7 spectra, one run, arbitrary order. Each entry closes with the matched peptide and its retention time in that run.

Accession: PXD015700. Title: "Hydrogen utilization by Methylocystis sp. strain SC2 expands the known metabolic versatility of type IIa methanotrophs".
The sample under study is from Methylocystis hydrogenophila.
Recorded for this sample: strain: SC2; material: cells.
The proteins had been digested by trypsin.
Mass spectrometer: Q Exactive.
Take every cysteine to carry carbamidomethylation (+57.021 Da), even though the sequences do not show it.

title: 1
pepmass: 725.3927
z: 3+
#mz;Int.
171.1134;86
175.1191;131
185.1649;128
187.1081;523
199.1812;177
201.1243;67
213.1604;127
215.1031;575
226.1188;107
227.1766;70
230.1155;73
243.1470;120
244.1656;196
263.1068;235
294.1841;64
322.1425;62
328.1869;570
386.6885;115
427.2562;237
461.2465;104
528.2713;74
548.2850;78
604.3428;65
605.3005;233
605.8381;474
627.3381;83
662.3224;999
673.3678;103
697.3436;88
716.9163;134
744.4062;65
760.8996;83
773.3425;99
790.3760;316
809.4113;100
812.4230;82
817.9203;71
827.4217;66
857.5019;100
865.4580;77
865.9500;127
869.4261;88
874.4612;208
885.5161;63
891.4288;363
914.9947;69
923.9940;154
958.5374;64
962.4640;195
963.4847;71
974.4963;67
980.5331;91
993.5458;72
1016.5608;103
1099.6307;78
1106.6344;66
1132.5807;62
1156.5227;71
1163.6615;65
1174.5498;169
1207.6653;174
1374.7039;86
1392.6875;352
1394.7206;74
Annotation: y7 = 662.3224 | b2 = 215.1031 | b3 = 328.1869 | a2 = 187.1081 | y9 = 891.4288 | y14 = 1392.6875 | y8 = 790.3760 | b4 = 427.2562 | y6 = 605.3005 | y17^2+ = 874.4612 | y10 = 962.4640 | y18^2+ = 923.9940 | y1 = 175.1191 | VL-CO internal = 185.1649 | y17-NH3^2+ = 865.9500 | VL internal = 213.1604 | NK internal = 243.1470 | y8-H2O^2+ = 386.6885 | y4 = 461.2465 | y16-NH3^2+ = 809.4113 | y19^2+ = 980.5331 | GL internal = 171.1134 | y15^2+ = 760.8996 | y5 = 548.2850 | y17-H2O^2+ = 865.4580 | TQ internal = 230.1155 | y16^2+ = 817.9203 | y18-H2O^2+ = 914.9947 | y12 = 1132.5807
Top hit: DVLVLNKPYGLATQGGSGQTR
Confidence in the match: secure
Elution time: 64.2 minutes

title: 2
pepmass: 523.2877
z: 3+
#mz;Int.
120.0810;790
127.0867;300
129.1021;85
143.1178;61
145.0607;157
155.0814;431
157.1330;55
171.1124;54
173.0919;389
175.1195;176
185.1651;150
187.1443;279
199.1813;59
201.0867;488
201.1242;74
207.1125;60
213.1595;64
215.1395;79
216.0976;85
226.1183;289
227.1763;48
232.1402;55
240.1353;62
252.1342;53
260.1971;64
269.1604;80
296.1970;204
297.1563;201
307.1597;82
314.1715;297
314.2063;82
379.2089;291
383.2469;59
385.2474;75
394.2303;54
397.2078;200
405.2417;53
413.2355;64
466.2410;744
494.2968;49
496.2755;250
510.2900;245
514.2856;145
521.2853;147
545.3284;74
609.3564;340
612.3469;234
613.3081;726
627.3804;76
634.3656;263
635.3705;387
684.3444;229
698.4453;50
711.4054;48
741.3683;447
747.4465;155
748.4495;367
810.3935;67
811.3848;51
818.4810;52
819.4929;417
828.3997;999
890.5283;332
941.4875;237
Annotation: y8 = 828.3997 | immonium F = 120.0810 | y4 = 466.2410 | y5 = 613.3081 | b2 = 201.0867 | y7 = 741.3683 | a2 = 173.0919 | b6-H2O = 609.3564 | b3 = 314.1715 | y3 = 379.2089 | TI-CO internal = 187.1443 | b5-H2O = 496.2755 | y9 = 941.4875 | y6 = 684.3444 | LVT-H2O internal = 296.1970 | y1 = 175.1195 | SG internal = 145.0607 | LV-CO internal = 185.1651 | b5 = 514.2856 | SGA internal = 216.0976 | LVT internal = 314.2063 | y5^2+ = 307.1597 | TI internal = 215.1395 | b6 = 627.3804 | a4 = 385.2474 | VT internal = 201.1242 | y8-H2O = 810.3935 | LV internal = 213.1595 | b4 = 413.2355 | II-CO internal = 199.1813 | y2 = 232.1402 | y8-NH3 = 811.3848 | II internal = 227.1763
Top hit: AELVTIISGAFSFGR
Confidence in the match: secure
Elution time: 118.0 minutes

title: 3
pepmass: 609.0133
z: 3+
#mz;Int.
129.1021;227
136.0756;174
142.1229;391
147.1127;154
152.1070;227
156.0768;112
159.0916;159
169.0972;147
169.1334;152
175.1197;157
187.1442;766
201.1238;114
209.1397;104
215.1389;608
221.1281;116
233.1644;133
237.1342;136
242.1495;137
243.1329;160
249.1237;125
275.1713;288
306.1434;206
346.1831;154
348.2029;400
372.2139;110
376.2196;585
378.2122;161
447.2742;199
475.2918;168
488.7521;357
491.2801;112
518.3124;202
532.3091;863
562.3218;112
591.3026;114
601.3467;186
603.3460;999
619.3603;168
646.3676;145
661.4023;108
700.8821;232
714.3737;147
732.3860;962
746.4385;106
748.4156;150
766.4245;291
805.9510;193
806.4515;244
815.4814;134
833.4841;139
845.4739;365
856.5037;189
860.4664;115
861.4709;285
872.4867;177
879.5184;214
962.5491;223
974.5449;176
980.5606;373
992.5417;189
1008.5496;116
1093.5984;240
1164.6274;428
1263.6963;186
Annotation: y7 = 603.3460 | y8 = 732.3860 | y6 = 532.3091 | a2 = 187.1442 | b2 = 215.1389 | y4 = 376.2196 | y12 = 1164.6274 | PLH internal = 348.2029 | b9 = 980.5606 | y9 = 845.4739 | y3 = 275.1713 | y16^2+ 13C = 806.4515 | y11 = 1093.5984 | y14^2+ = 700.8821 | y1-H2O = 129.1021 | b9-H2O = 962.5491 | PLHVA internal = 518.3124 | PLHV internal = 447.2742 | y16^2+ = 805.9510 | y10 = 992.5417 | y13 = 1263.6963 | y5 = 475.2918 | PLHVAT internal = 619.3603 | IE internal = 243.1329 | y1 = 147.1127 | y15-H2O^2+ = 748.4156 | y8-H2O = 714.3737 | b8 = 833.4841 | HV internal = 237.1342 | b8-H2O = 815.4814 | TF internal = 249.1237 | TF-CO internal = 221.1281 | y2-NH3 = 201.1238 | b6 = 661.4023 | HV-CO internal = 209.1397
Top hit: LTPLHVATFIEAGVTGAK
Confidence in the match: secure
Elution time: 90.9 minutes

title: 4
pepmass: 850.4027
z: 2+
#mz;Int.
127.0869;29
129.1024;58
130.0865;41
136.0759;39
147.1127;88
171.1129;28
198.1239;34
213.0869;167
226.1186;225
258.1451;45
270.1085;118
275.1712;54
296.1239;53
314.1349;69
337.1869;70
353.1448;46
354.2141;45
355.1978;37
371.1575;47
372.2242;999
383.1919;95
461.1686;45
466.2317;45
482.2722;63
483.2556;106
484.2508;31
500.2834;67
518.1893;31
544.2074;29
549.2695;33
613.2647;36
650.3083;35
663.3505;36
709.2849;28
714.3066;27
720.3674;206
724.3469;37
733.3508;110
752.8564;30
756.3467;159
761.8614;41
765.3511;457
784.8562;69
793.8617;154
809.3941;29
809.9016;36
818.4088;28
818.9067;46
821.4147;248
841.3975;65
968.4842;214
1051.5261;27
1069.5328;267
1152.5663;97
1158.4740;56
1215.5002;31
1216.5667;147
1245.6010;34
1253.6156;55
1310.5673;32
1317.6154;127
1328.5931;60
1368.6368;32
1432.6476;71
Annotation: y3 = 372.2242 | y13^2+ = 765.3511 | y9 = 1069.5328 | y7 = 821.4147 | QP internal = 226.1186 | y8 = 968.4842 | y6 = 720.3674 | PD internal = 213.0869 | y13-H2O^2+ = 756.3467 | y14^2+ = 793.8617 | y10 = 1216.5667 | y11 = 1317.6154 | GPD internal = 270.1085 | y13-CH4SO^2+ = 733.3508 | y4-NH3 = 483.2556 | y10-CH4SO = 1152.5663 | b4 = 383.1919 | y1 = 147.1127 | y12 = 1432.6476 | PDT internal = 314.1349 | y14-H2O^2+ = 784.8562 | y4 = 500.2834 | prec-H2O^2+ = 841.3975 | y4-H2O = 482.2722 | b12 = 1328.5931 | y1-H2O = 129.1024 | y11-CH4SO = 1253.6156 | y2 = 275.1712 | PDT-H2O internal = 296.1239 | GPDT internal = 371.1575 | prec-CH4SO^2+ 13C = 818.9067 | b5-H2O = 466.2317 | y3-H2O = 354.2141 | y2-NH3 = 258.1451 | PDTM[+15.9949] internal = 461.1686 | y14-CH4SO^2+ = 761.8614 | y1-NH3 = 130.0865 | immonium Y = 136.0759 | y3-NH3 = 355.1978 | b6-H2O = 613.2647 | y5 = 663.3505 | y11-H2O^2+ = 650.3083 | QP-CO internal = 198.1239 | b12-H2O = 1310.5673 | y12-CH4SO = 1368.6368 | PDTM[+15.9949]TF internal = 709.2849 | b2 = 171.1129 | prec-CH4SO^2+ = 818.4088 | b7-H2O = 714.3066 | y9-H2O = 1051.5261
Top hit: LGPDTM[+15.9949]TFTGYQPQK
Confidence in the match: secure
Elution time: 54.1 minutes

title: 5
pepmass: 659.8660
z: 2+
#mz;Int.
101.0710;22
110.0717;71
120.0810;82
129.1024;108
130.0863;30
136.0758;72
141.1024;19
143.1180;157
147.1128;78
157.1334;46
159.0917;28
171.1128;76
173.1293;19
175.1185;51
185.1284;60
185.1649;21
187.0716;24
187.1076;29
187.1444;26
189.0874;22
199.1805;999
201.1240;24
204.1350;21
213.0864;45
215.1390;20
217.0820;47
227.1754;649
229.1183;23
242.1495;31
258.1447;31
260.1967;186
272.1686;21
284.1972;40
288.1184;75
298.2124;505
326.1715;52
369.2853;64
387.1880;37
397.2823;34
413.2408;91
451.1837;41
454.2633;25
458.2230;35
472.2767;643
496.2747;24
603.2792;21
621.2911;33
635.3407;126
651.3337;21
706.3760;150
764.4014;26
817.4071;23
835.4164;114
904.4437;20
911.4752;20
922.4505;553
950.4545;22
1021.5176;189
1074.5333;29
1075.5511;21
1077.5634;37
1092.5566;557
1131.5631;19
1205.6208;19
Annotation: a2 = 199.1805 | b2 = 227.1754 | y4 = 472.2767 | y10 = 1092.5566 | y8 = 922.4505 | b3 = 298.2124 | y9 = 1021.5176 | y2 = 260.1967 | AV-CO internal = 143.1180 | y6 = 706.3760 | y5 = 635.3407 | y7 = 835.4164 | y1-H2O = 129.1024 | y1 = 147.1128 | AV internal = 171.1128 | SEA internal = 288.1184 | immonium Y = 136.0758 | a4 = 369.2853 | IA internal = 185.1284 | PDL internal = 326.1715 | SE internal = 217.0820 | IA-CO internal = 157.1334 | PD internal = 213.0864 | SEAY internal = 451.1837 | IAV internal = 284.1972 | AVSE internal = 387.1880 | b4 = 397.2823 | AVS internal = 258.1447 | y1-NH3 = 130.0863 | VS internal = 187.1076 | y4-H2O = 454.2633 | DL-CO internal = 201.1240 | DL internal = 229.1183 | y7-H2O = 817.4071 | SE-CO internal = 189.0874 | y8-H2O = 904.4437
Top hit: LIAVSEAYPDLK
Confidence in the match: secure
Elution time: 68.7 minutes

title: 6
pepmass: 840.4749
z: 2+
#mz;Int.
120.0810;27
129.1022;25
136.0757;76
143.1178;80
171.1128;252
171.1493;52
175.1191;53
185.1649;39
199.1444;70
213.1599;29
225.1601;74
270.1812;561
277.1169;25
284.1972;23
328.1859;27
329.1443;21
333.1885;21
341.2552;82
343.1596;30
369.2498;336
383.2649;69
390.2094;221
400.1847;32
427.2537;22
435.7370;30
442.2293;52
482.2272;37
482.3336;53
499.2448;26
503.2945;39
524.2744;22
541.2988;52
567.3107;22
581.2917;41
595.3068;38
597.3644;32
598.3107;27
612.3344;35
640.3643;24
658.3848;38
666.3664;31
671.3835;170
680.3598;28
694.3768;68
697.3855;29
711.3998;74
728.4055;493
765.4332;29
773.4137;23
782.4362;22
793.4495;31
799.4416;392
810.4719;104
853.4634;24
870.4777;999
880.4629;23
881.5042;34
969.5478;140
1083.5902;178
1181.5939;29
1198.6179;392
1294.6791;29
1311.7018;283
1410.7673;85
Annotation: y10 = 870.4777 | b3 = 270.1812 | y8 = 728.4055 | y9 = 799.4416 | y13 = 1198.6179 | b4 = 369.2498 | y14 = 1311.7018 | b2 = 171.1128 | y4 = 390.2094 | y12 = 1083.5902 | y7 = 671.3835 | y11 = 969.5478 | b8 = 810.4719 | y15 = 1410.7673 | a4 = 341.2552 | a2 = 143.1178 | b7 = 711.3998 | VV internal = 199.1444 | b7-NH3 = 694.3768 | y1 = 175.1191 | b5 = 482.3336 | VV-CO internal = 171.1493 | VIDN internal = 442.2293 | y5 = 503.2945 | VI-CO internal = 185.1649 | b9 = 881.5042 | DNVA internal = 400.1847 | b6 = 597.3644 | b8-NH3 = 793.4495 | IDN internal = 343.1596 | VI internal = 213.1599 | y14-NH3 = 1294.6791 | y13-NH3 = 1181.5939 | VID internal = 328.1859 | VVID internal = 427.2537 | DNV internal = 329.1443 | y3 = 333.1885
Top hit: AVVVIDNVAAGPAIGGTR
Confidence in the match: secure
Elution time: 71.0 minutes

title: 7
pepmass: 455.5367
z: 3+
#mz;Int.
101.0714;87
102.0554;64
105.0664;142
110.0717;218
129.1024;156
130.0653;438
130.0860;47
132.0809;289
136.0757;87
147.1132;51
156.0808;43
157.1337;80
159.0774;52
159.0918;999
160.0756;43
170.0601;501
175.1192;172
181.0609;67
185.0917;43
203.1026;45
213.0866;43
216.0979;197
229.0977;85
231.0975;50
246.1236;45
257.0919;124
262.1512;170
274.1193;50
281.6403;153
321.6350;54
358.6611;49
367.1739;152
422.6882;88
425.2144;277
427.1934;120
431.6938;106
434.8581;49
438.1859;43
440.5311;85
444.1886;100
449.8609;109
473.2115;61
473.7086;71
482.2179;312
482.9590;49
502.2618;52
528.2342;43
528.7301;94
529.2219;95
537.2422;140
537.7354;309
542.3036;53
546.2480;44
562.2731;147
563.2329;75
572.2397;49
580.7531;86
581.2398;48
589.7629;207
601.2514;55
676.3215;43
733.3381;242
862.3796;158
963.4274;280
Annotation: immonium W = 159.0918 | y8^2+ = 482.2179 | y9-NH3^2+ = 537.7354 | y8 = 963.4274 | y3 = 425.2144 | y6 = 733.3381 | immonium H = 110.0717 | y10^2+ = 589.7629 | SQ internal = 216.0979 | y1 = 175.1192 | y2 = 262.1512 | y7 = 862.3796 | y4^2+ = 281.6403 | y6^2+ = 367.1739 | y4 = 562.2731 | y9-H2O^2+ = 537.2422 | prec-NH3^3+ = 449.8609 | y7^2+ = 431.6938 | y7-H2O^2+ = 422.6882 | immonium Q = 101.0714 | immonium Y = 136.0757 | y10-H2O^2+ = 580.7531 | y8-NH3^2+ = 473.7086 | immonium E = 102.0554 | y8-H2O^2+ = 473.2115 | TE internal = 231.0975 | b2 = 274.1193 | y6-NH3^2+ = 358.6611 | a2 = 246.1236 | TE-CO internal = 203.1026 | y9^2+ = 546.2480 | y5 = 676.3215 | TE-H2O internal = 213.0866
Top hit: WSQTEGNHYSR
Confidence in the match: secure
Elution time: 17.7 minutes